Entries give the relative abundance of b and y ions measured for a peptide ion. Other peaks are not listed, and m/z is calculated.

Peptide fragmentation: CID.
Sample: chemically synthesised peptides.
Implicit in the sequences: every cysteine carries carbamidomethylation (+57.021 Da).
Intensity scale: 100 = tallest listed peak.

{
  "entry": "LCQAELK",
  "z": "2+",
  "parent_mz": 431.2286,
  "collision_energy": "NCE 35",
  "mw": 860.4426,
  "mz_values": [147.113, 260.197, 274.122, 374.687, 389.239, 402.181, 460.277, 473.218, 588.335, 602.260, 715.344, 748.366],
  "intensity_values": [5, 33, 42, 23, 5, 6, 19, 4, 100, 18, 6, 31],
  "label": ["y1", "y2", "b2", "y6²⁺", "y3", "b3", "y4", "b4", "y5", "b5", "b6", "y6"]
}

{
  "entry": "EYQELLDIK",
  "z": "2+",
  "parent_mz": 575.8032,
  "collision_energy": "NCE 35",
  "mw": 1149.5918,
  "mz_values": [244.658, 260.197, 293.113, 375.224, 421.172, 429.750, 488.308, 511.282, 550.214, 601.392, 663.298, 730.435, 776.383, 858.493, 891.409, 1004.494],
  "intensity_values": [4, 23, 4, 100, 10, 16, 81, 18, 2, 41, 4, 37, 9, 11, 13, 3],
  "label": ["y4²⁺", "y2", "b2", "y3", "b3", "y7²⁺", "y4", "y8²⁺", "b4", "y5", "b5", "y6", "b6", "y7", "b7", "b8"]
}

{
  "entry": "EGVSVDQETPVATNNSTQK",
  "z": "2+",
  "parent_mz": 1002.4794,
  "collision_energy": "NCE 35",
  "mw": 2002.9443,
  "mz_values": [373.172, 463.251, 472.240, 481.749, 577.294, 580.799, 587.267, 645.320, 691.337, 709.350, 715.326, 792.385, 816.397, 844.368, 859.913, 863.422, 909.447, 937.958, 945.416, 962.490, 1042.469, 1059.543, 1141.537, 1160.591, 1212.574, 1289.633, 1313.622, 1417.692, 1427.665, 1532.719, 1541.708, 1631.787, 1718.819, 1857.846],
  "intensity_values": [2, 3, 3, 2, 3, 3, 5, 1, 12, 6, 4, 28, 5, 9, 8, 53, 6, 4, 23, 9, 9, 100, 18, 43, 13, 13, 2, 10, 2, 17, 2, 1, 2, 1],
  "label": ["b4", "y4", "b5", "y9²⁺", "y5", "y11²⁺", "b6", "y12²⁺", "y6", "y13²⁺", "b7", "y7", "y15²⁺", "b8", "y16²⁺", "y8", "y17²⁺", "y18²⁺", "b9", "y9", "b10", "y10", "b11", "y11", "b12", "y12", "b13", "y13", "b14", "y14", "b15", "y15", "y16", "b18"]
}

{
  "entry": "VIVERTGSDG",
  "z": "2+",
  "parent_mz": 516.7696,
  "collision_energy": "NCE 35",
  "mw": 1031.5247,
  "mz_values": [191.066, 213.160, 278.098, 312.228, 335.120, 410.693, 436.167, 441.271, 467.235, 479.254, 592.269, 597.372, 698.420, 721.311, 755.441, 820.380, 842.473, 933.464],
  "intensity_values": [1, 24, 2, 5, 1, 18, 7, 4, 3, 13, 8, 7, 3, 19, 4, 100, 5, 2],
  "label": ["y2", "b2", "y3", "b3", "y4", "y8²⁺", "y5", "b4", "y9²⁺", "b9²⁺", "y6", "b5", "b6", "y7", "b7", "y8", "b8", "y9"]
}

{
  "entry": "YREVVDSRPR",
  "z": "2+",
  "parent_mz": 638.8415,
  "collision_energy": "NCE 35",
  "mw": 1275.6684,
  "mz_values": [272.172, 320.172, 449.214, 503.259, 515.305, 548.283, 551.786, 630.332, 762.378, 957.511, 1005.511],
  "intensity_values": [2, 1, 1, 2, 24, 1, 8, 100, 36, 2, 2],
  "label": ["y2", "b2", "b3", "b8²⁺", "y4", "b4", "b9²⁺", "y5", "b6", "y8", "b8"]
}

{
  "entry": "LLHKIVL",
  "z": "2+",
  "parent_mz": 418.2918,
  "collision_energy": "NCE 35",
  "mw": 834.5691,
  "mz_values": [132.102, 227.175, 231.170, 303.210, 305.208, 344.254, 352.745, 361.750, 364.234, 472.349, 492.329, 605.413, 609.408, 704.482, 722.492],
  "intensity_values": [5, 16, 6, 1, 100, 2, 62, 24, 10, 13, 3, 11, 74, 17, 5],
  "label": ["y1", "b2", "y2", "b5²⁺", "y5²⁺", "y3", "b6²⁺", "y6²⁺", "b3", "y4", "b4", "b5", "y5", "b6", "y6"]
}

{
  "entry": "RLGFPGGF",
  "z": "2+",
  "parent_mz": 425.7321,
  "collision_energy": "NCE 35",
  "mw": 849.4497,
  "mz_values": [166.086, 223.108, 270.192, 280.129, 286.171, 327.214, 343.193, 377.182, 474.282, 524.250, 571.335, 581.272, 628.357, 685.378],
  "intensity_values": [22, 13, 2, 1, 1, 2, 11, 90, 100, 2, 2, 2, 19, 40],
  "label": ["y1", "y2", "b2", "y3", "b5²⁺", "b3", "b7²⁺", "y4", "b4", "y5", "b5", "y6", "b6", "b7"]
}

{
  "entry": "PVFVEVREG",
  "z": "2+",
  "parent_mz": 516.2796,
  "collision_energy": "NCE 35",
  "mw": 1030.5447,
  "mz_values": [197.128, 344.197, 344.685, 361.183, 414.242, 418.219, 443.265, 460.251, 467.753, 478.764, 572.308, 589.294, 671.376, 688.362, 827.477, 835.431, 934.499],
  "intensity_values": [22, 14, 3, 7, 7, 2, 15, 19, 1, 33, 10, 29, 4, 29, 16, 100, 4],
  "label": ["b2", "b3", "y6²⁺", "y3", "b7²⁺", "y7²⁺", "b4", "y4", "y8²⁺", "b8²⁺", "b5", "y5", "b6", "y6", "b7", "y7", "y8"]
}

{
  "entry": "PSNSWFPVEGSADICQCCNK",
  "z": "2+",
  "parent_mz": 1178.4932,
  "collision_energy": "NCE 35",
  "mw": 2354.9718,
  "mz_values": [386.167, 421.186, 572.246, 581.217, 656.758, 709.276, 719.315, 819.339, 869.306, 892.874, 915.436, 982.390, 985.913, 1044.479, 1086.451, 1097.417, 1101.500, 1129.967, 1168.454, 1255.486, 1259.569, 1312.508, 1374.596, 1441.550, 1487.680, 1540.619, 1637.672, 1647.711, 1775.769, 1784.740],
  "intensity_values": [3, 2, 6, 3, 3, 3, 14, 4, 19, 3, 5, 20, 3, 9, 3, 11, 2, 1, 5, 6, 2, 32, 10, 17, 5, 3, 100, 2, 1, 22],
  "label": ["b4", "y3", "b5", "y4", "y11²⁺", "y5", "b6", "y14²⁺", "y6", "y15²⁺", "b8", "y7", "y16²⁺", "b9", "y18²⁺", "y8", "b10", "y19²⁺", "y9", "y10", "b12", "y11", "b13", "y12", "b14", "y13", "y14", "b15", "b16", "y15"]
}